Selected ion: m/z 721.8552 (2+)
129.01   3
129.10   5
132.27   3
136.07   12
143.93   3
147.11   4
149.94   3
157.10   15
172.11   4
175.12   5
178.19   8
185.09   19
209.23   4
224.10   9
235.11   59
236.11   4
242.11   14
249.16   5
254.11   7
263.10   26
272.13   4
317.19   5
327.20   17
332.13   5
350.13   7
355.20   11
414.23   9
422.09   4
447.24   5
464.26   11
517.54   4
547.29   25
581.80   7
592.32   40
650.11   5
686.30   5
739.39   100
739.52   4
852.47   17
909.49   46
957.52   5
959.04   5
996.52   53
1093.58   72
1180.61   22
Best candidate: DFSPSGIFGAFQR[Methyl]
Reliability: leaning, 80%
Peak assignments: int SP-CO (157.10), y1-NH3 (172.11), int SP (185.09), int PSG-H2O (224.10), a2 (235.11), int PSG (242.11), b2 (263.10), y2 (317.19), b3-H2O (332.13), b3 (350.13), int PSGI (355.20), y3-NH3 (447.24), y3 (464.26), y10(2+) (547.29), y11-H2O(2+) (581.80), y5 (592.32), y6 (739.39), y7 (852.47), y8 (909.49), y9 (996.52), y10 (1093.58), y11 (1180.61)

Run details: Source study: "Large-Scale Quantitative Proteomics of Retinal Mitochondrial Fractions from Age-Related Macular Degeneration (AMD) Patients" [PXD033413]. The material is from Homo sapiens. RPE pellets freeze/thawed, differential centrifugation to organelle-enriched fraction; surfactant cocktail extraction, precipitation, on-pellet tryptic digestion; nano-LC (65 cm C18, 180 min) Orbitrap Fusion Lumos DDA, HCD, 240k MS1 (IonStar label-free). Experimental condition: material: retinal pigment epithelium, organelle-enriched fraction; clinical group: early AMD (Minnesota Grading System stage 2). Digestion was done with trypsin. Acquisition was done on Orbitrap Fusion Lumos.